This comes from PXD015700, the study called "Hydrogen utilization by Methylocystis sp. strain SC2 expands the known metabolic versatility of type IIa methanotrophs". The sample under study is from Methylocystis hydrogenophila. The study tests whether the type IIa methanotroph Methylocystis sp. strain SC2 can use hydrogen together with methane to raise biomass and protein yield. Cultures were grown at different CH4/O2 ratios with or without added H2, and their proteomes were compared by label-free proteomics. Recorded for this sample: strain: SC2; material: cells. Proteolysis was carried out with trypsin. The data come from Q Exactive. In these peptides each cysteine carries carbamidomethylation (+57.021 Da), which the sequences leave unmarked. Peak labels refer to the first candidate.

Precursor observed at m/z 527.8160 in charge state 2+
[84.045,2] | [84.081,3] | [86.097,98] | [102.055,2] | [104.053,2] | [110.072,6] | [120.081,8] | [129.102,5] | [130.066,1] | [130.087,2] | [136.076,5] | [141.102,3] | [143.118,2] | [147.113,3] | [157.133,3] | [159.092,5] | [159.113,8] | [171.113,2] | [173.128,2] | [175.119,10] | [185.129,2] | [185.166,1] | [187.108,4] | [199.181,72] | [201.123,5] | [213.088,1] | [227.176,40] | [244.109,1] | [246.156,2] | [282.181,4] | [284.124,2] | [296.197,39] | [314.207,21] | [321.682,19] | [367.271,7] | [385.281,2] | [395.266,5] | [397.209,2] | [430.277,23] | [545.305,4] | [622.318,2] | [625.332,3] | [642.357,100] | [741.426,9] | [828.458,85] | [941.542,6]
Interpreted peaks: 175.119 (y1); 246.156 (y2); 430.277 (y4); 545.305 (y5); 642.357 (y6); 321.682 (y6++); 741.426 (y7); 828.458 (y8); 941.542 (y9); 227.176 (b2); 314.207 (b3); 625.332 (y6-NH3); 296.197 (b3-H2O); 395.266 (b4-H2O); 199.181 (a2); 157.133 (internal AL-CO); 159.113 (internal SV-CO); 173.128 (internal LS-CO); 185.129 (internal AL); 187.108 (internal SV); 201.123 (internal LS); 213.088 (internal PD); 284.124 (internal PDA); 397.209 (internal PDAL); 86.097 (Imm-L/I)
Match: LLSVPDALAR, almost certain
Formula: C47H83N13O14; Calculated mass: 1053.6182 Da; Error: -0.8 ppm; Explained intensity: 89%; Cleavages seen: 8 of 9; Order not fixed by the main ion series: A7-L8